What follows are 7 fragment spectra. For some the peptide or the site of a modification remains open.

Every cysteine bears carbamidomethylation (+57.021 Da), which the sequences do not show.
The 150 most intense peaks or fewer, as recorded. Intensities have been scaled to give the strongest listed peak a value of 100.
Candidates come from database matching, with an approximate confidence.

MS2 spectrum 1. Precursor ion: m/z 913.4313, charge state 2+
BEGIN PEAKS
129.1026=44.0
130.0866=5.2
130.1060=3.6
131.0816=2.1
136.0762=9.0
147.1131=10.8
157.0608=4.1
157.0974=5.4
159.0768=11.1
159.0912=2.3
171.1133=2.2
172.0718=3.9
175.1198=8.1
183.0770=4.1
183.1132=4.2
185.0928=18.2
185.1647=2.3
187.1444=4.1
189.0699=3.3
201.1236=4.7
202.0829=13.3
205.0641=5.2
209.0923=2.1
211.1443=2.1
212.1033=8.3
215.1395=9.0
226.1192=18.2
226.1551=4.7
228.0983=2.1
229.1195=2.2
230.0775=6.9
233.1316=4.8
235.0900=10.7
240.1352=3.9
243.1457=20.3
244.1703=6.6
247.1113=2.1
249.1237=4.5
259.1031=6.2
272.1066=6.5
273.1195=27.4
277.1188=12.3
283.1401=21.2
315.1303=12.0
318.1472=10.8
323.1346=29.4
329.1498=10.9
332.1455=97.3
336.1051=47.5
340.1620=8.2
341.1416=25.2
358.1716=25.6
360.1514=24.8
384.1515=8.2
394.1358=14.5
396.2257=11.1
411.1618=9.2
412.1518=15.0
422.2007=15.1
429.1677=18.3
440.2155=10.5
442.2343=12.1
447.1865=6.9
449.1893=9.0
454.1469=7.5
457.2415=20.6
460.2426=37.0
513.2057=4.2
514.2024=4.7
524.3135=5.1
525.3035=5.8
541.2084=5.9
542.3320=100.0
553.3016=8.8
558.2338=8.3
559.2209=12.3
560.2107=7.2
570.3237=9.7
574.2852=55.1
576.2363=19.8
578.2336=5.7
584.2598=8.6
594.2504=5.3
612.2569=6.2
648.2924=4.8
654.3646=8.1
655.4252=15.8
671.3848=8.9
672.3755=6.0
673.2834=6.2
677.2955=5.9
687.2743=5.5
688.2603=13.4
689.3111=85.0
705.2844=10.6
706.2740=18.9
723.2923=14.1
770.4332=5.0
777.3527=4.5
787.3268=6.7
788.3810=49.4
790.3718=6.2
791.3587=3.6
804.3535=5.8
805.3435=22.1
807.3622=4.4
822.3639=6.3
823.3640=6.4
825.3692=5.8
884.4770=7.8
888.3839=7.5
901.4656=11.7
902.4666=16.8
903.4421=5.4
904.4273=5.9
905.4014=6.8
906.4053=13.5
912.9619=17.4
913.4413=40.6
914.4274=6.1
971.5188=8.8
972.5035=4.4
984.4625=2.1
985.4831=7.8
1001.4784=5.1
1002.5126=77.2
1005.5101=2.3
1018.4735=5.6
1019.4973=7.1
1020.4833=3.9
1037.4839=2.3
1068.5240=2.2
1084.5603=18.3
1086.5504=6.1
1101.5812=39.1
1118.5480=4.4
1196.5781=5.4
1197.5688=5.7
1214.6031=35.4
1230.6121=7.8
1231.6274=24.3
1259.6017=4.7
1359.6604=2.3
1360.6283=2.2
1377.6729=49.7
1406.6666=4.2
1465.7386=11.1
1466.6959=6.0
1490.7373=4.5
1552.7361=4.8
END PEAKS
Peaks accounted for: 147.1131: y1 +K, 542.3320: y5, 884.4770: y8 +NDI, 971.5188: y9 +S, 1214.6031: y11 +EN, 1377.6729: y12 +Y, 189.0699: b2 +MG, 336.1051: b3 +M(+15.99), 449.1893: b4 +L, 612.2569: b5 +Y, 129.1026: y1-H2O, 130.0866: y1-NH3, 525.3035: y5-NH3, 1197.5688: y11-NH3, 1359.6604: y12-H2O, 272.1066: b3-CH4SO, 677.2955: b6-CH4SO, 723.2923: b6-H2O, 584.2598: a5, 904.4273: p-H2O^2, 136.0762: Y immonium, 130.1060: y1-H2O M+1
Suggested sequence: MGM(+15.99)LYENSNDIPNAIK (uncertain, 55%) / M(+15.99)GMLYENSNDIPNAIK (uncertain, 40%)

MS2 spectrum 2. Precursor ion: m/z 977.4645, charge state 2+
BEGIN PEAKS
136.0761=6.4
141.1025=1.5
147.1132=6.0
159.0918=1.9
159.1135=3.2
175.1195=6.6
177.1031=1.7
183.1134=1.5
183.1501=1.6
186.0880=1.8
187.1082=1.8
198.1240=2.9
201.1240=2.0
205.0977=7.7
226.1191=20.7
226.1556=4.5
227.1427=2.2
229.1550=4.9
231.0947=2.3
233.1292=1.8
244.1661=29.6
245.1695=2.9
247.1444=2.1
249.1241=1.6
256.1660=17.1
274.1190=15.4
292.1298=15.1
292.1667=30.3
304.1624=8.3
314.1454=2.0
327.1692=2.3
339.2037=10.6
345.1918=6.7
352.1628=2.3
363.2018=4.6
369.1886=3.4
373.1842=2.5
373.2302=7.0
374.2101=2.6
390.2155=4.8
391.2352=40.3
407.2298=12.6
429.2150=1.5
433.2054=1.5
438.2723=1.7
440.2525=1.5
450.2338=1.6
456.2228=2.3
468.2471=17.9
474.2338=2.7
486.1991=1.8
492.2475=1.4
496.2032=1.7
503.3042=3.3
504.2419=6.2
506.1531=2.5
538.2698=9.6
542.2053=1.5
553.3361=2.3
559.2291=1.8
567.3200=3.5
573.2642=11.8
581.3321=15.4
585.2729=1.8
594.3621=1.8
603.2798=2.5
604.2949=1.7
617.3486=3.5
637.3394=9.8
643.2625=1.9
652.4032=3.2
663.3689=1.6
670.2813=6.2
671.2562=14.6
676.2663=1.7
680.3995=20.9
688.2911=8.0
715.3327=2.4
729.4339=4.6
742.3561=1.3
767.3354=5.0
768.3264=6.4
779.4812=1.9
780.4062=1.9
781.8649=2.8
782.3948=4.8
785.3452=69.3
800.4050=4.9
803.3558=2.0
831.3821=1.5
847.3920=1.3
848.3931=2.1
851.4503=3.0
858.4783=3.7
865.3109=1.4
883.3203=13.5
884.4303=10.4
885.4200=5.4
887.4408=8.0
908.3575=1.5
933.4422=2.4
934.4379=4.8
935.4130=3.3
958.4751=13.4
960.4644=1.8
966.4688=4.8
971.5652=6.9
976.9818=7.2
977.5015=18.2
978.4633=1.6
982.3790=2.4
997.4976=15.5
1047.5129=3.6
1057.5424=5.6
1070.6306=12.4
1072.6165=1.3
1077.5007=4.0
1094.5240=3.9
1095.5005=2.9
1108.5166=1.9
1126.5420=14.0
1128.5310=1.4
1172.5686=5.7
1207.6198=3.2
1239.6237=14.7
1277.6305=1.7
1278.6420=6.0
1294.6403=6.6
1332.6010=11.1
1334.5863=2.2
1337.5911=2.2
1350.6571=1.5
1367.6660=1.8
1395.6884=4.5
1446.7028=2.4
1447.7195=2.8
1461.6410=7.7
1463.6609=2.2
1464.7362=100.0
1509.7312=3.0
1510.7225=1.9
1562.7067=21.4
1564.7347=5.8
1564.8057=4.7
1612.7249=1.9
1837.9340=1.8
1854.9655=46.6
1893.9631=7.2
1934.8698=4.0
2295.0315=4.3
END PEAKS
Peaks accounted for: 147.1132: y1 +K, 390.2155: y3 +GW, 503.3042: y4 +L, 617.3486: y5 +N, 780.4062: y6 +Y, 851.4503: y7 +A, 966.4688: y8 +D, 1094.5240: y9 +Q, 1207.6198: y10 +I, 1294.6403: y11 +S, 1395.6884: y12 +T, 1509.7312: y13 +N, 314.1454: b4, 559.2291: b6 +MN, 1337.5911: b13, 1564.7347: b15 +NL, 373.1842: y3-NH3, 1077.5007: y9-NH3, 1277.6305: y11-NH3, 933.4422: y17-NH3^2, 542.2053: b6-NH3, 643.2625: b7-NH3, 136.0761: Y immonium, 159.0918: W immonium, 1510.7225: y13 M+1
Suggested sequence: AGQGMNTSIQDAYNLGWK (probable, 90%)
Precursor mass error: +4.8 ppm
Intensity explained: 8%
Residues the ladder does not order: A1-G4, G16-W17

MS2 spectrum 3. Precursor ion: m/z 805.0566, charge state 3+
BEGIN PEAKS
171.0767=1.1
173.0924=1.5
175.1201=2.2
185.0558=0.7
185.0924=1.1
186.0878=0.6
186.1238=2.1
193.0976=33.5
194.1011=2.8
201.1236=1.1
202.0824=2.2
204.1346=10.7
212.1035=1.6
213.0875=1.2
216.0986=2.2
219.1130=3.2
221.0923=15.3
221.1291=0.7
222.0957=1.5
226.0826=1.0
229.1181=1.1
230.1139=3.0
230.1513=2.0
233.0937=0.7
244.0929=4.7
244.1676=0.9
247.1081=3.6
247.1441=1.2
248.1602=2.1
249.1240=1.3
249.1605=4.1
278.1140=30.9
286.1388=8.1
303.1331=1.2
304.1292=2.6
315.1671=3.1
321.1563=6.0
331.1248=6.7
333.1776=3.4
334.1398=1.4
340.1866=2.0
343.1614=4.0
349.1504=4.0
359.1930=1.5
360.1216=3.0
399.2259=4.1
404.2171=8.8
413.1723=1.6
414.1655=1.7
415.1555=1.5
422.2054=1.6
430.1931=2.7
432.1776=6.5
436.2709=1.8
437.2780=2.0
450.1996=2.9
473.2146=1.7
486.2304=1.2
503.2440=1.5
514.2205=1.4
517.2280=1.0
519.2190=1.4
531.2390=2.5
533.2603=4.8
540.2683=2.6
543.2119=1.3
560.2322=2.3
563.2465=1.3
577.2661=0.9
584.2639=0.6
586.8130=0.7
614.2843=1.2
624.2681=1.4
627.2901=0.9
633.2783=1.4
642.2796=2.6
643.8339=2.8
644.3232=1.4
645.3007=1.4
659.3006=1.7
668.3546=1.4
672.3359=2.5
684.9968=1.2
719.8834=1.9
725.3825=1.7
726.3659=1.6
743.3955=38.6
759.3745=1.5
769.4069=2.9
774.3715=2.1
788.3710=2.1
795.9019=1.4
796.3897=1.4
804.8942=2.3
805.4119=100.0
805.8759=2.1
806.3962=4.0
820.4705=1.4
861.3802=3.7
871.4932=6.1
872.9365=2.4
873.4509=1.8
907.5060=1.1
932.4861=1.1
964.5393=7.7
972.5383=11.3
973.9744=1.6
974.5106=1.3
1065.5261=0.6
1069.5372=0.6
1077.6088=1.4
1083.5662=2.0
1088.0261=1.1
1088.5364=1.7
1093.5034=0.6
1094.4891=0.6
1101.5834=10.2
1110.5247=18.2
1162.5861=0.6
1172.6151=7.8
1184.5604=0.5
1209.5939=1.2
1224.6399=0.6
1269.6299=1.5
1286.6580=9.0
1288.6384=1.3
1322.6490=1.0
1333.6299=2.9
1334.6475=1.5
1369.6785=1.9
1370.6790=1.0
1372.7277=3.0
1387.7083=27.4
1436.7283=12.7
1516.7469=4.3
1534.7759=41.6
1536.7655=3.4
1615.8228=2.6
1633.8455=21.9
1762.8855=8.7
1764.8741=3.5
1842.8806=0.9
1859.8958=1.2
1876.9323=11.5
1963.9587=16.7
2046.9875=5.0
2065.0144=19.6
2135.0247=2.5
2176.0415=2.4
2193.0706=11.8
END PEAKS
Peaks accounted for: 204.1346: y2 +GK, 333.1776: y3 +E, 404.2171: y4 +A, 533.2603: y5 +E, 743.3955: y7 +PL, 871.4932: y8 +K, 972.5383: y9 +T, 1101.5834: y10 +E, 1172.6151: y11 +A, 586.8130: y11^2, 1286.6580: y12 +N, 643.8339: y12^2, 1387.7083: y13 +T, 1534.7759: y14 +F, 1633.8455: y15 +V, 1762.8855: y16 +E, 1876.9323: y17 +N, 1963.9587: y18 +S, 2065.0144: y19 +T, 2193.0706: y21 +GA, 221.0923: b2 +GY, 278.1140: b3 +G, 349.1504: b4 +A, 450.1996: b5 +T, 186.1238: y2-H2O, 315.1671: y3-H2O, 725.3825: y7-H2O, 726.3659: y7-NH3, 1083.5662: y10-H2O, 1269.6299: y12-NH3, 759.3745: y14-NH3^2, 1615.8228: y15-H2O, 872.9365: y16-H2O^2, 1859.8958: y17-NH3, 973.9744: y18-NH3^2, 2046.9875: y19-H2O, 2176.0415: y21-NH3, 1088.0261: y21-H2O^2, 519.2190: b6-H2O, 861.3802: b9-H2O, 193.0976: a2, 321.1563: a4, 422.2054: a5, 173.0924: internal AT, 186.0878: internal NA, 201.1236: internal EV-CO, 202.0824: internal SN, 212.1035: internal GAT-H2O, 216.0986: internal TN, 221.1291: internal FT-CO, 226.0826: internal NE-H2O, 229.1181: internal EV, 230.1139: internal GAT, 230.1513: internal TK, 244.0929: internal NE, 247.1441: internal VF, 249.1240: internal FT, 303.1331: internal TSN, 331.1248: internal SNE, 340.1866: internal PLE, 343.1614: internal NEV, 359.1930: internal ETK, 430.1931: internal SNEV, 540.2683: internal PLEAE, 194.1011: a2 M+1, 222.0957: b2 M+1, 1088.5364: y21-H2O^2 M+1
Suggested sequence: GYGATSNEVFTNAETKPLEAEGK (secure, 99%)
Precursor mass error: +1.4 ppm
Intensity explained: 61%
Residues the ladder does not order: G1-Y2, P17-L18, G22-K23

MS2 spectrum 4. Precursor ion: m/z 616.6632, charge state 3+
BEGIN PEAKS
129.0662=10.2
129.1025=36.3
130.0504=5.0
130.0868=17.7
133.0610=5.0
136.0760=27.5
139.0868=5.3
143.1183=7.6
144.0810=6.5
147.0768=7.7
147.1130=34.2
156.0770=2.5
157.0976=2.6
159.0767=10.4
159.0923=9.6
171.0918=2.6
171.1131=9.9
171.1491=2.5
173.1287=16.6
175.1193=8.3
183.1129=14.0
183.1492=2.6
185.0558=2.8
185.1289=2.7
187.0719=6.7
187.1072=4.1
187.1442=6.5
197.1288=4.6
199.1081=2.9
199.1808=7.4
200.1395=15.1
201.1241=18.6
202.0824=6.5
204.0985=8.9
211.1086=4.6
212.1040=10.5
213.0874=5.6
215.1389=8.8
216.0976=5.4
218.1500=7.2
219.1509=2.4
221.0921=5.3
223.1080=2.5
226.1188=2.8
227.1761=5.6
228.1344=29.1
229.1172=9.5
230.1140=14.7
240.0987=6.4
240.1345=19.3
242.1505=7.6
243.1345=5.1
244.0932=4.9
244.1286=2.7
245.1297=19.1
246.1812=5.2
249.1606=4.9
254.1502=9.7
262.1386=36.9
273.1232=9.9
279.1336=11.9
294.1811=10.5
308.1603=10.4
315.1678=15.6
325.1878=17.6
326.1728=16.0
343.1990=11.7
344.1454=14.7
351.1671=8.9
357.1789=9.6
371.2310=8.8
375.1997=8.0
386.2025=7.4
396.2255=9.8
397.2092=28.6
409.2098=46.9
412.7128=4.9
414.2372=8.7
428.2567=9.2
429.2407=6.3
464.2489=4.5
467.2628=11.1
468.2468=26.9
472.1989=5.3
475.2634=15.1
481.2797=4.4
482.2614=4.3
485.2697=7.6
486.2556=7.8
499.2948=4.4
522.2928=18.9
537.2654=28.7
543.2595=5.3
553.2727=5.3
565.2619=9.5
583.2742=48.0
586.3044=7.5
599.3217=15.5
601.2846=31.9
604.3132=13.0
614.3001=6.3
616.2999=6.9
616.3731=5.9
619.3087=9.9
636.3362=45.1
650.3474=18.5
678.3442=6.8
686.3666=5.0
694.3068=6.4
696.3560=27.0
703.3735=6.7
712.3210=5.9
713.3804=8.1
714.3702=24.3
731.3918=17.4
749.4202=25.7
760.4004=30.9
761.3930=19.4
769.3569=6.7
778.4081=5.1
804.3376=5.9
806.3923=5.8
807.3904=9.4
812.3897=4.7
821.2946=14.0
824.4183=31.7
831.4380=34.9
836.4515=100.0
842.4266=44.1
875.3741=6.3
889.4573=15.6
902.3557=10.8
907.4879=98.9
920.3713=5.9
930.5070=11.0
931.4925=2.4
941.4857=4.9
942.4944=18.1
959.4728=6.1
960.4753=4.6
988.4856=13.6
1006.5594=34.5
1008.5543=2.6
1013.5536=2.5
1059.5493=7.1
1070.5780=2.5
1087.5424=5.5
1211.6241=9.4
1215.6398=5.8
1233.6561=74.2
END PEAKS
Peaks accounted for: 147.1130: y1 +K, 262.1386: y2 +D, 409.2098: y3 +F, 522.2928: y4 +L, 636.3362: y5 +N, 749.4202: y6 +L, 836.4515: y7 +S, 907.4879: y8 +A, 1006.5594: y9 +V, 371.2310: b3 +EKI, 486.2556: b4 +D, 601.2846: b5 +D, 714.3702: b6 +L, 842.4266: b7 +Q, 129.1025: y1-H2O, 130.0868: y1-NH3, 244.1286: y2-H2O, 619.3087: y5-NH3, 240.1345: b2-H2O, 468.2468: b4-H2O, 583.2742: b5-H2O, 696.3560: b6-H2O, 824.4183: b7-H2O, 412.7128: b7-H2O^2, 143.1183: internal VA-CO, 159.0767: internal AS, 171.1131: internal VA, 173.1287: internal SL-CO, 183.1129: internal SL-H2O, 200.1395: internal QV-CO, 201.1241: internal SL, 228.1344: internal QV, 229.1172: internal ID, 242.1505: internal LQ, 315.1678: internal SLN, 344.1454: internal IDD, 357.1789: internal DLQ, 386.2025: internal QVAS
Suggested sequence: EKIDDLQVASLNLFDK (secure, 99%)
Precursor mass error: +0.1 ppm
Intensity explained: 48%
Residues the ladder does not order: E1-I3

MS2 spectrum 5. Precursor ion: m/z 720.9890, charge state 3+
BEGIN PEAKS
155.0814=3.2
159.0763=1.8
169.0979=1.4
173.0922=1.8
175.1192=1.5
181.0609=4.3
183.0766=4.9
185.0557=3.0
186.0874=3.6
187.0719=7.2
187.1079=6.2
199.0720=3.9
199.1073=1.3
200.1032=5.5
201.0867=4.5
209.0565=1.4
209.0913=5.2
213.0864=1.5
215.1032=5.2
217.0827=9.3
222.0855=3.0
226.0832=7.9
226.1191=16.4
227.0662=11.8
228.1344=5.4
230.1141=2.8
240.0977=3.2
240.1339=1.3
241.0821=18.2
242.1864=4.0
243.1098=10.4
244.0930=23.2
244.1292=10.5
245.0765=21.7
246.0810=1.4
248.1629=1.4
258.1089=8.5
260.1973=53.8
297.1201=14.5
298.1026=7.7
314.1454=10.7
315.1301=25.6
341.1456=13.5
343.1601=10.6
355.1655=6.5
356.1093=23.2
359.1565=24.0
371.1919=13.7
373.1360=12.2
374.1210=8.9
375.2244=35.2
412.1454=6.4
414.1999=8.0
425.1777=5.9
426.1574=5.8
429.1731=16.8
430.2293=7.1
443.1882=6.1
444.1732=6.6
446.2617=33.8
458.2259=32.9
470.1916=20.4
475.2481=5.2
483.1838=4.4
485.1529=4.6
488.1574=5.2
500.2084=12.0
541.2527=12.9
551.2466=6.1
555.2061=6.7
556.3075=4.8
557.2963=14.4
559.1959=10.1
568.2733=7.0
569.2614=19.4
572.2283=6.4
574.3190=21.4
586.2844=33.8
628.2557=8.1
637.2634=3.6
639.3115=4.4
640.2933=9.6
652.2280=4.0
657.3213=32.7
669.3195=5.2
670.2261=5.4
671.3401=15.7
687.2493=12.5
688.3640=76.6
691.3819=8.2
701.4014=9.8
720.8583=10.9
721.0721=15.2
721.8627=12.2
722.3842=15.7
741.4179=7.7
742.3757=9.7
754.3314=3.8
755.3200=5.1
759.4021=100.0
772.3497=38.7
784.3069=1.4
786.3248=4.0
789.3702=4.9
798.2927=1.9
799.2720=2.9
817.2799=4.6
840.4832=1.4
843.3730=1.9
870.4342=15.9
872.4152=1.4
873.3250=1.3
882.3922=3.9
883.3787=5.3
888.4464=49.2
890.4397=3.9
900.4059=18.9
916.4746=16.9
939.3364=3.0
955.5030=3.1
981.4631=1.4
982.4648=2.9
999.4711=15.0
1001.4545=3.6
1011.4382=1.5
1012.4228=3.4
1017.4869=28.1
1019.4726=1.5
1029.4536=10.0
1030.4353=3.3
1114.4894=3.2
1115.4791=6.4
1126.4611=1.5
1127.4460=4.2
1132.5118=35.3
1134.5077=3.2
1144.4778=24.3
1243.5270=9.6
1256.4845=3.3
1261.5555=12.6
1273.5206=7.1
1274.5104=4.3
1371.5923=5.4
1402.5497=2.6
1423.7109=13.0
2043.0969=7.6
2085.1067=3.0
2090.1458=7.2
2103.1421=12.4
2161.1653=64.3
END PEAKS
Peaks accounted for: 260.1973: y2 +IK, 375.2244: y3 +D, 446.2617: y4 +A, 574.3190: y5 +Q, 688.3640: y6 +N, 759.4021: y7 +A, 888.4464: y8 +E, 1017.4869: y9 +E, 1132.5118: y10 +D, 1261.5555: y11 +E, 244.1292: b2 +DK, 359.1565: b3 +D, 458.2259: b4 +V, 586.2844: b5 +Q, 657.3213: b6 +A, 772.3497: b7 +D, 900.4059: b8 +Q, 1029.4536: b9 +E, 1144.4778: b10 +D, 1273.5206: b11 +E, 637.2634: b11^2, 242.1864: y2-H2O, 556.3075: y5-H2O, 557.2963: y5-NH3, 671.3401: y6-NH3, 742.3757: y7-NH3, 870.4342: y8-H2O, 999.4711: y9-H2O, 1115.4791: y10-NH3, 843.3730: y15-H2O^2, 226.1191: b2-H2O, 341.1456: b3-H2O, 568.2733: b5-H2O, 569.2614: b5-NH3, 639.3115: b6-H2O, 640.2933: b6-NH3, 754.3314: b7-H2O, 755.3200: b7-NH3, 882.3922: b8-H2O, 883.3787: b8-NH3, 1011.4382: b9-H2O, 1012.4228: b9-NH3, 1126.4611: b10-H2O, 1127.4460: b10-NH3, 1256.4845: b11-NH3, 628.2557: b11-H2O^2, 430.2293: a4, 872.4152: a8, 1001.4545: a9, 159.0763: internal AD-CO, 173.0922: internal EA-CO, 183.0766: internal EA-H2O, 186.0874: internal AN, 187.0719: internal AD, 187.1079: internal DV-CO, 200.1032: internal QA, 201.0867: internal EA, 215.1032: internal DV, 217.0827: internal ED-CO, 227.0662: internal ED-H2O, 228.1344: internal VQ, 230.1141: internal QE-CO, 240.0977: internal QE-H2O, 243.1098: internal NQ, 244.0930: internal DQ, 245.0765: internal ED, 258.1089: internal QE, 314.1454: internal ANQ, 315.1301: internal QAD, 343.1601: internal DVQ, 356.1093: internal EDE-H2O, 373.1360: internal DQE, 374.1210: internal EDE, 414.1999: internal DVQA, 429.1731: internal NQAD, 443.1882: internal QADQ, 444.1732: internal ADQE, 246.0810: internal ED M+1
Suggested sequence: DKDVQADQEDEEANQADIK (secure, 98%)
Precursor mass error: -0.1 ppm
Intensity explained: 69%
Residues the ladder does not order: D1-K2, I18-K19

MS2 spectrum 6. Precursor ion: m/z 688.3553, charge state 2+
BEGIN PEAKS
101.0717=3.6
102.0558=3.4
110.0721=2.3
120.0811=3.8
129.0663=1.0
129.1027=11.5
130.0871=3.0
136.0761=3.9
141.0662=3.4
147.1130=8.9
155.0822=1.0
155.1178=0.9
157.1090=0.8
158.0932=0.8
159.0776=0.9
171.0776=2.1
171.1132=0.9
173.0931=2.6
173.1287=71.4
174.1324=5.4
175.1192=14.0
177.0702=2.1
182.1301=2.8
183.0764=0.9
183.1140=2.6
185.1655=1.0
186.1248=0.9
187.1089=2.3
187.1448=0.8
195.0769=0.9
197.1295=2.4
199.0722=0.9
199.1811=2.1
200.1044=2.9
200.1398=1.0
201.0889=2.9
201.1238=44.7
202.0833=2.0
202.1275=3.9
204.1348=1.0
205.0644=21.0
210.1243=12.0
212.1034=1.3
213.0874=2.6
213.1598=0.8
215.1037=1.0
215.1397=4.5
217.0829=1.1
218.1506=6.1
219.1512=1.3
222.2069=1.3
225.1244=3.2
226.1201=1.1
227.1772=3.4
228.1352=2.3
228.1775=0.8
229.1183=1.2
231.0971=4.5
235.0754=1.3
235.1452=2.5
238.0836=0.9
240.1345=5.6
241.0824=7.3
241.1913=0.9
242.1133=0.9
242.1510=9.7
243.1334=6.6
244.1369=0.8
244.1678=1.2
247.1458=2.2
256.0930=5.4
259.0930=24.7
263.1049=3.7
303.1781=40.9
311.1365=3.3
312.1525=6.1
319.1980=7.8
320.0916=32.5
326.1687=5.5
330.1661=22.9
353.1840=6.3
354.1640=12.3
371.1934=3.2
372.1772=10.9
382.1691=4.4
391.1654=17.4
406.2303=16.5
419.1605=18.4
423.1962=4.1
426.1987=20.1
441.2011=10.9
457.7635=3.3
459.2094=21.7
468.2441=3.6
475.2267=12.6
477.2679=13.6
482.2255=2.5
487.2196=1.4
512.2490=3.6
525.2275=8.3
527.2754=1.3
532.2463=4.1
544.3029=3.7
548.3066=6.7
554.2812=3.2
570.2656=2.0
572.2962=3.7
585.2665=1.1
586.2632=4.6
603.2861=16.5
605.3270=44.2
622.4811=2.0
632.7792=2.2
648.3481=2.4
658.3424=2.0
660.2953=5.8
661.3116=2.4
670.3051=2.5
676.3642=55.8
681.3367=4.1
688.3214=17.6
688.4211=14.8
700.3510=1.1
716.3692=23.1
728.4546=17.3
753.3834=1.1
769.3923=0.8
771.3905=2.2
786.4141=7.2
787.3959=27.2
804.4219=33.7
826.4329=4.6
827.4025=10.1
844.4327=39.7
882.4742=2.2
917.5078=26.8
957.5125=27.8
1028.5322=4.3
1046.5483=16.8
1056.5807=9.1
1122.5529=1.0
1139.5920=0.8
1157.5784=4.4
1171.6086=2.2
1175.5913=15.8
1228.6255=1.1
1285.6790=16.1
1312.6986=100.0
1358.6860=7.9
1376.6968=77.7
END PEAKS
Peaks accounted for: 147.1130: y1 +K, 218.1506: y2 +A, 319.1980: y3 +T, 406.2303: y4 +S, 477.2679: y5 +A, 548.3066: y6 +A, 605.3270: y7 +G, 676.3642: y8 +A, 804.4219: y9 +Q, 917.5078: y10 +L, 1046.5483: y11 +E, 1175.5913: y12 +E, 201.1238: b2 +SL, 330.1661: b3 +E, 459.2094: b4 +E, 572.2962: b5 +L, 700.3510: b6 +Q, 771.3905: b7 +A, 129.1027: y1-H2O, 130.0871: y1-NH3, 200.1398: y2-H2O, 786.4141: y9-H2O, 787.3959: y9-NH3, 1028.5322: y11-H2O, 1157.5784: y12-H2O, 183.1140: b2-H2O, 312.1525: b3-H2O, 441.2011: b4-H2O, 554.2812: b5-H2O, 753.3834: b7-H2O, 173.1287: a2, 544.3029: a5, 200.1044: internal AGA, 353.1840: internal ELQ-H2O, 354.1640: internal LEE-H2O, 371.1934: internal ELQ, 372.1772: internal LEE, 101.0717: Q immonium, 102.0558: E immonium, 174.1324: a2 M+1, 202.1275: b2 M+1
Suggested sequence: SLEELQAGAASTAK (secure, 99%)
Precursor mass error: -2.2 ppm
Intensity explained: 41%
Residues the ladder does not order: S1-L2

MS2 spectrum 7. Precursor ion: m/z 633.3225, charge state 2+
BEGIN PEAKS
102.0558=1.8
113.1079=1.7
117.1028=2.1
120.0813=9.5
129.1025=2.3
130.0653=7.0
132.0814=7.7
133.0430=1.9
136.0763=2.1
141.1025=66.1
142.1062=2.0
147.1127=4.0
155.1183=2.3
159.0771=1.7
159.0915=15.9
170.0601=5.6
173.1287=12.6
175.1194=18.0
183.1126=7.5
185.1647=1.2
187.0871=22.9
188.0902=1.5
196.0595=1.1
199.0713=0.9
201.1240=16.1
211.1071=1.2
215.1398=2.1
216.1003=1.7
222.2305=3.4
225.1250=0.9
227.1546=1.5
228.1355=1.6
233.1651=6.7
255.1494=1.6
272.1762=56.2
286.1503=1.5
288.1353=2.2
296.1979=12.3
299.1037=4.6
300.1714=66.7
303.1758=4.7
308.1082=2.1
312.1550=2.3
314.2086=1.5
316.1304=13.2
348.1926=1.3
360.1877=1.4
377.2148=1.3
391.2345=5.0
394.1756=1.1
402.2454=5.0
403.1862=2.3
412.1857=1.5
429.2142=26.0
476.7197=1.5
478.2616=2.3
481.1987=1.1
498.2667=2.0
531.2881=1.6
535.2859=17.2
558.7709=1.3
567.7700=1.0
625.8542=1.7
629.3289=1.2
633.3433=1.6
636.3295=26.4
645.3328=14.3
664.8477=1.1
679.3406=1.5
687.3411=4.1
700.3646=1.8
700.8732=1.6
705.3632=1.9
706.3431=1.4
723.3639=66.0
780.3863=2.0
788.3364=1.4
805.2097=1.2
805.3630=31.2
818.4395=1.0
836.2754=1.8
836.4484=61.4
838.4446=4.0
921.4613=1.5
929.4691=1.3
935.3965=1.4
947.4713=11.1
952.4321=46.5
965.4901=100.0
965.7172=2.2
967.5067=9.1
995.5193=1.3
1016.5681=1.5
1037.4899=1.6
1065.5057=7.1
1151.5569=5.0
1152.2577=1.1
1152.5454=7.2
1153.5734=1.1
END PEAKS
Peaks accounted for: 175.1194: y1 +R, 303.1758: y2 +Q, 402.2454: y3 +V, 531.2881: y4 +E, 645.3328: y5 +N, 805.3630: y6 +C, 403.1862: y6^2, 952.4321: y7 +F, 476.7197: y7^2, 1065.5057: y8 +I, 1152.5454: y9 +S, 201.1240: b2 +LS, 314.2086: b3 +I, 286.1503: y2-NH3, 788.3364: y6-NH3, 394.1756: y6-H2O^2, 935.3965: y7-NH3, 567.7700: y9-H2O^2, 183.1126: b2-H2O, 296.1979: b3-H2O, 173.1287: a2, 348.1926: internal SIF, 102.0558: E immonium, 120.0813: F immonium, 133.0430: C(cam) immonium
Suggested sequence: LSIFCNEVQR (secure, 99%)
Precursor mass error: +5.6 ppm
Intensity explained: 23%
Residues the ladder does not order: none

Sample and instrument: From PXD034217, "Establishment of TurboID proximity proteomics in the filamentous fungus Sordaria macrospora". The sample was prepared from Sordaria macrospora. Peptides were produced with trypsin as the protease. The mass spectrometer was Q Exactive HF. The peak lists were processed by MaxQuant, which moves fragments of known charge to their 1+ m/z.